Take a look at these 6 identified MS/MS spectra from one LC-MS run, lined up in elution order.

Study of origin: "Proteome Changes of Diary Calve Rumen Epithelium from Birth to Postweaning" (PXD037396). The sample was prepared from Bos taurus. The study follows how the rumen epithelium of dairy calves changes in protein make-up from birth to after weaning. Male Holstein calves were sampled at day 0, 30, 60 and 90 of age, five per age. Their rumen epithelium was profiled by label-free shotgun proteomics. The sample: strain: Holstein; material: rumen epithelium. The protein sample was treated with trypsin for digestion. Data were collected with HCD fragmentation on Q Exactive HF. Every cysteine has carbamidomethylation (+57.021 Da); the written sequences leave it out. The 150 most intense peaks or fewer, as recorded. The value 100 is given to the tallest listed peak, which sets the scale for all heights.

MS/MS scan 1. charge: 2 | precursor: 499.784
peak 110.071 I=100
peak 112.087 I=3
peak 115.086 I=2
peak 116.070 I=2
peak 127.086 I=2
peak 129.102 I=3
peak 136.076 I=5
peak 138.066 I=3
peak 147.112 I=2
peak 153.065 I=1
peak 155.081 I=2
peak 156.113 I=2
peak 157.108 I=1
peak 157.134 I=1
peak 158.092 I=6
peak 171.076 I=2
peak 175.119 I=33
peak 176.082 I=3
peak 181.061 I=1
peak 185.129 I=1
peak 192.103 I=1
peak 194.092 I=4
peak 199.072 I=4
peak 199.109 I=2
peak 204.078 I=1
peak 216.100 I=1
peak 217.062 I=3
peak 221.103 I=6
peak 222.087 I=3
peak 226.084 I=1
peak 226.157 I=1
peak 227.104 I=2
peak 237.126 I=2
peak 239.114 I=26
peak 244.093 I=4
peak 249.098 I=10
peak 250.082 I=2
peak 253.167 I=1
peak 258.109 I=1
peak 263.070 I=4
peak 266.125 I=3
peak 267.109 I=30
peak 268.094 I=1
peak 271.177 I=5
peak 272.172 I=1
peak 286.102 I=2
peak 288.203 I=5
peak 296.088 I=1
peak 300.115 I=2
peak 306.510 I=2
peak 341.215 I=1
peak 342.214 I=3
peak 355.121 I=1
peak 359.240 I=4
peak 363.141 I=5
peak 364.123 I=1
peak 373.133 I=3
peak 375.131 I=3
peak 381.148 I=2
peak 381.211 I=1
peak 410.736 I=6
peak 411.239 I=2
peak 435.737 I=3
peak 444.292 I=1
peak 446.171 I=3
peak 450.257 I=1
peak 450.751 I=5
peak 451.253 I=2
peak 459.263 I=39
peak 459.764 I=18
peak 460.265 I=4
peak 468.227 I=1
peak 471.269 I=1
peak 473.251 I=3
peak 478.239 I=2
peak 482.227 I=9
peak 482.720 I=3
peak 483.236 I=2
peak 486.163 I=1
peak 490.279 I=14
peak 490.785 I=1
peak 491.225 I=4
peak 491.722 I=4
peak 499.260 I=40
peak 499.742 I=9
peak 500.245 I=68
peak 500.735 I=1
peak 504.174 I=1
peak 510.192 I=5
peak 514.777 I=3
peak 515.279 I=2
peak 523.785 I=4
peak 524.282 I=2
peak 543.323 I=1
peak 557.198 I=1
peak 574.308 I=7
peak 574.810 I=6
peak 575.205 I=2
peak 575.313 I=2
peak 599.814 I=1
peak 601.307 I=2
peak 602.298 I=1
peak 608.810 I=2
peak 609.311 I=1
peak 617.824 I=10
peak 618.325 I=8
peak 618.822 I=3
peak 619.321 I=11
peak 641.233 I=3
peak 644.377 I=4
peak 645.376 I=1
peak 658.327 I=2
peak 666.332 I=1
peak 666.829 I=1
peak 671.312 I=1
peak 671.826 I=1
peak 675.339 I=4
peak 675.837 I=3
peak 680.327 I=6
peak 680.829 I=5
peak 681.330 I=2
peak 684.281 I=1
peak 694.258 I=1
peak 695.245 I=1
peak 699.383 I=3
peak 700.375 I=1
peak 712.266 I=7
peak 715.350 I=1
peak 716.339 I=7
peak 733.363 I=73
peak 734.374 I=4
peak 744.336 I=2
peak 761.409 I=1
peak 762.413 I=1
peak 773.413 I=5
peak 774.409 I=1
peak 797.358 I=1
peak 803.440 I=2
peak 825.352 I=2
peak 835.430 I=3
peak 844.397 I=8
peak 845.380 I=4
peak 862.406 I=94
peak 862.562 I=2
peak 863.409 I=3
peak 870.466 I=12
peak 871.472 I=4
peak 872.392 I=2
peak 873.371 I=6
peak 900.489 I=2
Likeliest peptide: KPEAEGVIR, 90%
Modified residues: none | Matched intensity: 9% | Stretches of unproven order: A4-E5, G6-V7
Fragment matches: 175.12 is y1; 288.20 is y2; 444.29 is y4; 644.38 is y6; 773.41 is y7; 870.47 is y8; 435.74 is y8++; 226.16 is b2; 157.11 is y1-H2O; 158.09 is y1-NH3; 271.18 is y2-NH3; 112.09 is R-NH3 immonium; 645.38 is y6 isotope; 871.47 is y8 isotope
Probably co-isolated: HENEMALR/2 at m/z 500.23, with 267.11 is b2; 359.24 is y3; 490.28 is y4; 510.19 is b4; 619.32 is y5; 641.23 is b5; 712.27 is b6; 733.36 is y6; 825.35 is b7; 862.41 is y7

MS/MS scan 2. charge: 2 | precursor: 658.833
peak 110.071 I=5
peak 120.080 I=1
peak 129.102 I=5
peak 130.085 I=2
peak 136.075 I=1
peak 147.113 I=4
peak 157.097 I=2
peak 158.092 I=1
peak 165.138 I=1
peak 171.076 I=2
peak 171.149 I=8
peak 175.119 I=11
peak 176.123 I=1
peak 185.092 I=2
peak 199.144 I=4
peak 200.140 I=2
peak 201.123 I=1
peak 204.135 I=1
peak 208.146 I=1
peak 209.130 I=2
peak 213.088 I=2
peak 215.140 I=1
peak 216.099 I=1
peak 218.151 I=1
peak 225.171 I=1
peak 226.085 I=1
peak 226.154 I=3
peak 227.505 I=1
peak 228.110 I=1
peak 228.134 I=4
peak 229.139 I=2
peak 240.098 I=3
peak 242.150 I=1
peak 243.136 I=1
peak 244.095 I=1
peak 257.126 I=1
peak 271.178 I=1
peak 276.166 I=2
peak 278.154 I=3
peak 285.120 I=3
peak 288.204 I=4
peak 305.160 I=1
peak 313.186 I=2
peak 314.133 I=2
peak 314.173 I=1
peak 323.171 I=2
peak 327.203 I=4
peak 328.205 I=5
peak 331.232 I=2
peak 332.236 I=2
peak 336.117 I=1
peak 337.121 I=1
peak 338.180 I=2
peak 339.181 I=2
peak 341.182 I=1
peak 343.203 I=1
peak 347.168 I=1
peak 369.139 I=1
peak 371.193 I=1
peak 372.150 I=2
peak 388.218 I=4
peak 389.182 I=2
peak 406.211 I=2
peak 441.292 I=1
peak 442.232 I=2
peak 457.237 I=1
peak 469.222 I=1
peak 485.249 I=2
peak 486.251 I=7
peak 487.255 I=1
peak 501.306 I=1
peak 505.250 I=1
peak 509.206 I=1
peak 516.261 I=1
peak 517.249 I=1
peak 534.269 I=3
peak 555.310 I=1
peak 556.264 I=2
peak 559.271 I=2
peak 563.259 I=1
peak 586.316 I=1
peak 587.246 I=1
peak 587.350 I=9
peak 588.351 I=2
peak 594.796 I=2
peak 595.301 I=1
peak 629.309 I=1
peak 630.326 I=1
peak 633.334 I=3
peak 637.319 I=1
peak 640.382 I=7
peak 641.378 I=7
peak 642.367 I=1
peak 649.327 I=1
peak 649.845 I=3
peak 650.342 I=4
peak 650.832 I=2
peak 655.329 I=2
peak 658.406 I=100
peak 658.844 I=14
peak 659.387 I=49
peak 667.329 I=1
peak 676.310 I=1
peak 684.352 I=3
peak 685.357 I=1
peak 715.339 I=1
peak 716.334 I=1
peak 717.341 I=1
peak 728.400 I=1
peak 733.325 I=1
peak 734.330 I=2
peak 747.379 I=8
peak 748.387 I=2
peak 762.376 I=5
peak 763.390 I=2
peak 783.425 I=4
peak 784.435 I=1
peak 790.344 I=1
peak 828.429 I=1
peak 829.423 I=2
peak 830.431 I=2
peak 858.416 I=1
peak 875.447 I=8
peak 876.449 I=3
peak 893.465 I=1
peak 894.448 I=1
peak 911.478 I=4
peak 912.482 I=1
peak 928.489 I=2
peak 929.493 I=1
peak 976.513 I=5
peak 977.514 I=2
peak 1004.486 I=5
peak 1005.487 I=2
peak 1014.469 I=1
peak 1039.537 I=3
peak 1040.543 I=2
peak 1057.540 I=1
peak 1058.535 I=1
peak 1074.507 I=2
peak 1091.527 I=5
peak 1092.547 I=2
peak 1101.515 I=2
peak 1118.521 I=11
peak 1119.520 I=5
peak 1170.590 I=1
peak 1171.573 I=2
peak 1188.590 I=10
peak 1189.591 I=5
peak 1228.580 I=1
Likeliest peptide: VVNEQCPTITR, 99%
Modified residues: only the fixed ones | Matched intensity: 18% | Stretches of unproven order: P7-I9
Fragment matches: 175.12 is y1; 276.17 is y2; 587.35 is y5; 747.38 is y6; 875.45 is y7; 1004.49 is y8; 1118.52 is y9; 199.14 is b2; 313.19 is b3; 442.23 is b4; 158.09 is y1-NH3; 858.42 is y7-NH3; 1101.52 is y9-NH3; 171.15 is a2; 372.15 is internal NEQ; 176.12 is y1 isotope; 588.35 is y5 isotope; 748.39 is y6 isotope; 876.45 is y7 isotope; 1005.49 is y8 isotope; 1119.52 is y9 isotope

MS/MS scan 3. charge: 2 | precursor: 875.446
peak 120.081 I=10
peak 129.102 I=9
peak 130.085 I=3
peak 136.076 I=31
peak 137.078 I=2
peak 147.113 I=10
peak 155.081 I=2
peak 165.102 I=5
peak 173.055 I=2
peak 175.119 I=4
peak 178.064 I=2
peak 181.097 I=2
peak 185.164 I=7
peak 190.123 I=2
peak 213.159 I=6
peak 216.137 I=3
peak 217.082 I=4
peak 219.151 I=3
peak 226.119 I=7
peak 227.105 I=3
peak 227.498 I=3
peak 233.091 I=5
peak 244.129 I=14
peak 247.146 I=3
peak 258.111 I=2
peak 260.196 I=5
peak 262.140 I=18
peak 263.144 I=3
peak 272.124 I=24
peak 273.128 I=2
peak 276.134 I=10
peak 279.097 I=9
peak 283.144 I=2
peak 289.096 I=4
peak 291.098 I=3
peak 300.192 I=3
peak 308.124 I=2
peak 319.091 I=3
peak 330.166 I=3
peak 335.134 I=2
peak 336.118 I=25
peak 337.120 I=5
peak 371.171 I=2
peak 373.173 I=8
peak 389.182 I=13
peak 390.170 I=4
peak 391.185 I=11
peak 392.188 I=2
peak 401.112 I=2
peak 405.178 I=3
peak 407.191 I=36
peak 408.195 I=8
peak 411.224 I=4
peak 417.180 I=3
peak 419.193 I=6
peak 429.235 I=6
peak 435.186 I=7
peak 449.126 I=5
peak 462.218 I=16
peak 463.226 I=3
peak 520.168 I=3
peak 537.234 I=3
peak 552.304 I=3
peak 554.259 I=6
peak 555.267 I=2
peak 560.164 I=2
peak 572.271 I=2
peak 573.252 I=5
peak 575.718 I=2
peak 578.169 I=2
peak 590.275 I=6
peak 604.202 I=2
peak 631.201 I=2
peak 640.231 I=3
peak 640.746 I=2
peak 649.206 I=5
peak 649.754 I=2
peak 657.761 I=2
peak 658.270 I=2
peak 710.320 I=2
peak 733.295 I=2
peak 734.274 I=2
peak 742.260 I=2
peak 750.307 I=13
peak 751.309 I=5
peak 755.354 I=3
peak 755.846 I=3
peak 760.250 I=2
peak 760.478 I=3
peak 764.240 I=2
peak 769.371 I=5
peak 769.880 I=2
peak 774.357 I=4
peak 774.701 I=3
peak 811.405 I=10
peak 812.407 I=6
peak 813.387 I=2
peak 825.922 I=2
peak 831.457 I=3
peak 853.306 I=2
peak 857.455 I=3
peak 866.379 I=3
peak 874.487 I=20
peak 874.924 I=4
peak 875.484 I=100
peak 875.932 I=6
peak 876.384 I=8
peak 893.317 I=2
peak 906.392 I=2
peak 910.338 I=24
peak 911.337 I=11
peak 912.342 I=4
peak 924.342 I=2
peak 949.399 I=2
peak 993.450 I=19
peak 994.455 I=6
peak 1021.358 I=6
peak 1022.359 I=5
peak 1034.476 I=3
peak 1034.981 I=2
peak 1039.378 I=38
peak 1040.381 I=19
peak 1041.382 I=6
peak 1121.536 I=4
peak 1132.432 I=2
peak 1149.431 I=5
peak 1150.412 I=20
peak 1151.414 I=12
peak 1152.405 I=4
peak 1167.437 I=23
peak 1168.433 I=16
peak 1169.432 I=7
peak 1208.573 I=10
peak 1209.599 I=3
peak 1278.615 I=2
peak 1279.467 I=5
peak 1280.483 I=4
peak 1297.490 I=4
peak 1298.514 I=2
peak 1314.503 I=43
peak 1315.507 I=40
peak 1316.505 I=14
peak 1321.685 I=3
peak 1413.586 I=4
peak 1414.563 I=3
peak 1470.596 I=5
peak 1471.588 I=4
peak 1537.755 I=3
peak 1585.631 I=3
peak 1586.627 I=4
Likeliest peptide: VLSEISKPNDDYELK, 99%
Modified residues: none | Matched intensity: 13% | Stretches of unproven order: P8-D11, Y12-E13
Fragment matches: 147.11 is y1; 260.20 is y2; 552.30 is y4; 993.45 is y8; 1121.54 is y9; 1208.57 is y10; 1537.76 is y13; 769.37 is y13++; 825.92 is y14++; 213.16 is b2; 300.19 is b3; 429.24 is b4; 129.10 is y1-H2O; 130.09 is y1-NH3; 411.22 is b4-H2O; 185.16 is a2; 136.08 is Y immonium; 137.08 is Y immonium isotope; 769.88 is y13++ isotope; 994.46 is y8 isotope

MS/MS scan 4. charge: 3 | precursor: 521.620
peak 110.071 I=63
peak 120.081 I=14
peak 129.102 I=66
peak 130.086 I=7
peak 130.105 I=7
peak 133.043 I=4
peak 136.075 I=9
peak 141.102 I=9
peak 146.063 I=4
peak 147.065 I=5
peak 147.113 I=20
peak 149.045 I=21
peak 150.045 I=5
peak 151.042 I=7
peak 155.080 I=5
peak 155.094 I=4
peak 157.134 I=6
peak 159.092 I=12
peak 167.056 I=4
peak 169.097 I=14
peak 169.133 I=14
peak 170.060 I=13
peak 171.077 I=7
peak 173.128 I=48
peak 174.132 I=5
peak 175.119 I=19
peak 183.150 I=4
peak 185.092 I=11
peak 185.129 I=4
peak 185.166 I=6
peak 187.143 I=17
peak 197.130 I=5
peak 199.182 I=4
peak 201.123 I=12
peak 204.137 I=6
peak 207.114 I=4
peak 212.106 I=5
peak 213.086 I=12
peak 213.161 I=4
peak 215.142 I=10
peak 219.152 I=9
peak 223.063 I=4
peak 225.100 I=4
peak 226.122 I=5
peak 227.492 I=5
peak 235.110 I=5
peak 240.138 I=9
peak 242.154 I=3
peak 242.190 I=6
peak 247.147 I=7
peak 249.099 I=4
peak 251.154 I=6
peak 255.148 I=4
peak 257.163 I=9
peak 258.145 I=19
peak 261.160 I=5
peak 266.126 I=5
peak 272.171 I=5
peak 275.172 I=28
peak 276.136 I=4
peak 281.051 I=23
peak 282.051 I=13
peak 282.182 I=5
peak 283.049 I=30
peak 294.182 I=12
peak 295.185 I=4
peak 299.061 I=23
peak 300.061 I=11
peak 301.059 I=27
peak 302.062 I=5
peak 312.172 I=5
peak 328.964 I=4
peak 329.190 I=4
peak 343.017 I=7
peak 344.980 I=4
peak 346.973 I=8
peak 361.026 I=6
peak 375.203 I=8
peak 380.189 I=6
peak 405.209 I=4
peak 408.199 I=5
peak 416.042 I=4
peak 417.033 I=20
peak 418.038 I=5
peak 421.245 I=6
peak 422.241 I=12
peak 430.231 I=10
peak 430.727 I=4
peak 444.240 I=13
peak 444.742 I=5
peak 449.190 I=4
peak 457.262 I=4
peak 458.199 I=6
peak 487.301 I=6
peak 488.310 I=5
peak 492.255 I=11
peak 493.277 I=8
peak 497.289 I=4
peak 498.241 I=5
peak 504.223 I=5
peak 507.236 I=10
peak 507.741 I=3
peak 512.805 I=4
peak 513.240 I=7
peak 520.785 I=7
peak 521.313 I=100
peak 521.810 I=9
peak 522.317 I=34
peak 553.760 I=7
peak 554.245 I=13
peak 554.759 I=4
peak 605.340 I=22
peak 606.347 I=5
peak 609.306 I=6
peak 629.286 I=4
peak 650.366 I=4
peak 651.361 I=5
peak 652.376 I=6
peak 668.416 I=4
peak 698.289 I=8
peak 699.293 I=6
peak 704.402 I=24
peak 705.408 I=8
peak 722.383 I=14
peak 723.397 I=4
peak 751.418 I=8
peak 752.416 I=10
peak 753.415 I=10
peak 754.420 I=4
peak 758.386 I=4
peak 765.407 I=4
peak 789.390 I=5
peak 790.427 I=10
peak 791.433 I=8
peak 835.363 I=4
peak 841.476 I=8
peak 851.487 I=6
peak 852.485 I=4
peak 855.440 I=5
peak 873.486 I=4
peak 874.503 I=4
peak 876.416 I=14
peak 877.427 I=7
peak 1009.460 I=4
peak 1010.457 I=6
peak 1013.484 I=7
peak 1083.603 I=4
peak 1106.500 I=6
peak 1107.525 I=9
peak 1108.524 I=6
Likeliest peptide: HQTLELHVLYGPR, 99%
Modified residues: none | Matched intensity: 16% | Stretches of unproven order: H1-Q2, T3-L4
Fragment matches: 175.12 is y1; 272.17 is y2; 329.19 is y3; 492.26 is y4; 605.34 is y5; 704.40 is y6; 841.48 is y7; 421.25 is y7++; 1083.60 is y9; 266.13 is b2; 609.31 is b5; 722.38 is b6; 430.23 is b7++; 255.15 is y2-NH3; 312.17 is y3-NH3; 249.10 is b2-NH3; 110.07 is H immonium; 136.08 is Y immonium; 606.35 is y5 isotope; 705.41 is y6 isotope

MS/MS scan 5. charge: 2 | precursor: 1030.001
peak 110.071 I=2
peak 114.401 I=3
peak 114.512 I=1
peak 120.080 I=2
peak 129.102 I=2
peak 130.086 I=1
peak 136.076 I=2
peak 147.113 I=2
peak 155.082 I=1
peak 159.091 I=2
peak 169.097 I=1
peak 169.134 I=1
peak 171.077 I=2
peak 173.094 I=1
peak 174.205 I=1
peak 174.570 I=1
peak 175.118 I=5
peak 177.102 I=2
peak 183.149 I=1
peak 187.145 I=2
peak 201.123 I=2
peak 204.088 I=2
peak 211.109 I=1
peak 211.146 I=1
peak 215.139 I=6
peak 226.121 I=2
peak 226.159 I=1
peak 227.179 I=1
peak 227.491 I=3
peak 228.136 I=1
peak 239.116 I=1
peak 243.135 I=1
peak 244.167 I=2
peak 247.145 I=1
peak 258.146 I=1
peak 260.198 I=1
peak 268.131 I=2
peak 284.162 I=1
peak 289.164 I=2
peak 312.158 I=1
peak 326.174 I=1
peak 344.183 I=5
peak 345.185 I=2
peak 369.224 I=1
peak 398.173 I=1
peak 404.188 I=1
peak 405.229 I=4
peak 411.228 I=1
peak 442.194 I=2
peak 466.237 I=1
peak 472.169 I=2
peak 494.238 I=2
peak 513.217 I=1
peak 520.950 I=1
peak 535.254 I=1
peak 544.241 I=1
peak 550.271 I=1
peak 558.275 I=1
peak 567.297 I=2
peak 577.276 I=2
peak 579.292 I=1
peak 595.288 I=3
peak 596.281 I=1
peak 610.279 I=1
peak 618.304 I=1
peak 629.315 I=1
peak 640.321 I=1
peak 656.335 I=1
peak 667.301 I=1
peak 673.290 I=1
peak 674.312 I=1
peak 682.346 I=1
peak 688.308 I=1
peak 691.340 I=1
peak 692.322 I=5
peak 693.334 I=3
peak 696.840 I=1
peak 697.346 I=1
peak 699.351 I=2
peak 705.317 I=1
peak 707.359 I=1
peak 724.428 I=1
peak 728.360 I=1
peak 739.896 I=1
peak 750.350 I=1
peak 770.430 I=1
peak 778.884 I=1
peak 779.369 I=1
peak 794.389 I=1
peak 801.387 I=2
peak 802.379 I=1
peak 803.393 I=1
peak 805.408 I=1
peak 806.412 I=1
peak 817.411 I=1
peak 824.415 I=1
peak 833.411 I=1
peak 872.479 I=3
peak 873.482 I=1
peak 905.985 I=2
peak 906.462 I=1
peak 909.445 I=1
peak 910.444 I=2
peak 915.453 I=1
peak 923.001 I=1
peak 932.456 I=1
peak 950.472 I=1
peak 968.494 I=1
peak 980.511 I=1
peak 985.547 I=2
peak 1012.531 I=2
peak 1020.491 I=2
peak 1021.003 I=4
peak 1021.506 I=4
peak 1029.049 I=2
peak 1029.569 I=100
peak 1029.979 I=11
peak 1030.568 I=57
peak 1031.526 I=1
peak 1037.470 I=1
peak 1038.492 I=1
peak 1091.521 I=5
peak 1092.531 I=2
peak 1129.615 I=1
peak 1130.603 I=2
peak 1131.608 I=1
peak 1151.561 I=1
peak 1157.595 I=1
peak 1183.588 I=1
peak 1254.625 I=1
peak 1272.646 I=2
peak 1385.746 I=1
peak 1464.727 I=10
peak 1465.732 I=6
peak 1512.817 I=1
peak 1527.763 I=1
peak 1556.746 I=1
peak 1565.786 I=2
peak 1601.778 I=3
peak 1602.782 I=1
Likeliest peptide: GLGEHTPLYPMLFGGGQER, 90%
Modified residues: none | Matched intensity: 14% | Stretches of unproven order: G1-G3, E4-H5, P7-L8, P10-L12, F13-E18
Fragment matches: 175.12 is y1; 750.35 is y7; 1091.52 is y10; 1464.73 is y13; 1565.79 is y14; 228.14 is b3; 494.24 is b5; 595.29 is b6; 805.41 is b8; 968.49 is b9; 577.28 is b6-H2O; 950.47 is b9-H2O; 1021.00 is prec-H2O++; 110.07 is H immonium; 120.08 is F immonium; 136.08 is Y immonium; 806.41 is b8 isotope; 1021.51 is prec-H2O++ isotope; 1092.53 is y10 isotope; 1465.73 is y13 isotope

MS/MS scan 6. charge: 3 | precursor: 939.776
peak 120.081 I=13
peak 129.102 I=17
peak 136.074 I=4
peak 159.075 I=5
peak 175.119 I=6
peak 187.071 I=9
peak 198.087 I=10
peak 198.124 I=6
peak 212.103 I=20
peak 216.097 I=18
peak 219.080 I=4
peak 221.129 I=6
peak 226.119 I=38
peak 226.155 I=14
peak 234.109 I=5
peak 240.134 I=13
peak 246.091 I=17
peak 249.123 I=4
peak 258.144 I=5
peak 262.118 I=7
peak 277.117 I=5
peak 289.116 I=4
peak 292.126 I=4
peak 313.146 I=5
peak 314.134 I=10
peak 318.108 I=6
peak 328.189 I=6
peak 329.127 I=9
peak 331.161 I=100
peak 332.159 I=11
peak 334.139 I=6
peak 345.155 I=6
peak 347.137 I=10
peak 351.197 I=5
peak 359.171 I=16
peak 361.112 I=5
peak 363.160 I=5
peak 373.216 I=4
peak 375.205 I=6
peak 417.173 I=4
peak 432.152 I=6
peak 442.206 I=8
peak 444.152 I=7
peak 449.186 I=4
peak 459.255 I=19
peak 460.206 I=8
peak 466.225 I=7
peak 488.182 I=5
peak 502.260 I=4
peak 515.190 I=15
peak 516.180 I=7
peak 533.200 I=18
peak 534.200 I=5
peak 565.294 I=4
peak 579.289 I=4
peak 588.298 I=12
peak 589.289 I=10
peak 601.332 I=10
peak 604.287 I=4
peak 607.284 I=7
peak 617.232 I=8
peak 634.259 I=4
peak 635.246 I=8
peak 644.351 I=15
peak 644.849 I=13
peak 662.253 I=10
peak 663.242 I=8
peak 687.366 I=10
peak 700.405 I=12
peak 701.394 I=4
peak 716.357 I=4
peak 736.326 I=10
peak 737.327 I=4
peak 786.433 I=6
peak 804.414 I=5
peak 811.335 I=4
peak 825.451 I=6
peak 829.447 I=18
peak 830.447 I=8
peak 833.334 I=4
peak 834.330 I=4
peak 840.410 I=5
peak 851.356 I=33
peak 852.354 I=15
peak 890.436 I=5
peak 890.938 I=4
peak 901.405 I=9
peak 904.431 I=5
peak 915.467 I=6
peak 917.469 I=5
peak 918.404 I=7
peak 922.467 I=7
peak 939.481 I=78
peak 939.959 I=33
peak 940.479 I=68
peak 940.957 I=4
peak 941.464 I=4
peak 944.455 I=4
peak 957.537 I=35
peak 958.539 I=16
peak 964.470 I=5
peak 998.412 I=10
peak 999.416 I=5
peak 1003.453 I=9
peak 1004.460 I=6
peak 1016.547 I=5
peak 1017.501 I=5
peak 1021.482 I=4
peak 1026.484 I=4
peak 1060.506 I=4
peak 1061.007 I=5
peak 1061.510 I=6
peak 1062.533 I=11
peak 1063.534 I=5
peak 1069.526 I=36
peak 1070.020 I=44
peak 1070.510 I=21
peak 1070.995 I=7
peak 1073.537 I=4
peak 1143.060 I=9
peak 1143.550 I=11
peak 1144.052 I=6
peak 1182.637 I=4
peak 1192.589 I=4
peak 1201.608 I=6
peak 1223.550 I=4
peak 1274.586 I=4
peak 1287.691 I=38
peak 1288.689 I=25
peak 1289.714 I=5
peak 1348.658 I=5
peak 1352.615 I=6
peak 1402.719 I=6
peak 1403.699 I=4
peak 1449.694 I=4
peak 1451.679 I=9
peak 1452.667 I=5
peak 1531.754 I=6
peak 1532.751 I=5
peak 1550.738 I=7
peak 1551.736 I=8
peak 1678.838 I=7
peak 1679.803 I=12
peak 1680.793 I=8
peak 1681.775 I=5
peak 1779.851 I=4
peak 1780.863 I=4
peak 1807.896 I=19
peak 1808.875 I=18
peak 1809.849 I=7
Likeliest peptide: ADMNTFPNFTFEDPKFEVVEKPQS, 99%
Modified residues: none | Matched intensity: 48% | Stretches of unproven order: A1-D2, P7-F9, P14-K15, Q23-S24
Fragment matches: 234.11 is y2; 331.16 is y3; 459.26 is y4; 588.30 is y5; 687.37 is y6; 786.43 is y7; 915.47 is y8; 1062.53 is y9; 1287.69 is y11; 644.35 is y11++; 1402.72 is y12; 1531.75 is y13; 1678.84 is y14; 1779.85 is y15; 890.44 is y15++; 1069.53 is y18++; 1143.06 is y19++; 187.07 is b2; 318.11 is b3; 432.15 is b4; 533.20 is b5; 216.10 is y2-H2O; 313.15 is y3-H2O; 314.13 is y3-NH3; 221.13 is y4-H2O++; 1060.51 is y18-H2O++; 515.19 is b5-H2O; 516.18 is b5-NH3; 662.25 is b6-H2O; 663.24 is b6-NH3; 159.08 is a2; 198.12 is internal PQ-CO; 212.10 is internal PN; 226.12 is internal PQ; 226.16 is internal PK; 240.13 is internal EK-H2O; 246.09 is internal MN; 249.12 is internal TF; 258.14 is internal EK; 262.12 is internal NF; 277.12 is internal FE; 329.13 is internal MNT-H2O; 347.14 is internal MNT; 359.17 is internal FPN; 502.26 is internal PKFE; 601.33 is internal PKFEV; 607.28 is internal PNFTF; 700.41 is internal PKFEVV; 736.33 is internal PNFTFE; 120.08 is F immonium; 534.20 is b5 isotope; 644.85 is y11++ isotope; 737.33 is internal PNFTFE isotope; 890.94 is y15++ isotope; 1061.01 is y18-H2O++ isotope; 1061.51 is y18-H2O++ 2nd isotope; 1063.53 is y9 isotope; 1070.02 is y18++ isotope; 1288.69 is y11 isotope; 1532.75 is y13 isotope; 1780.86 is y15 isotope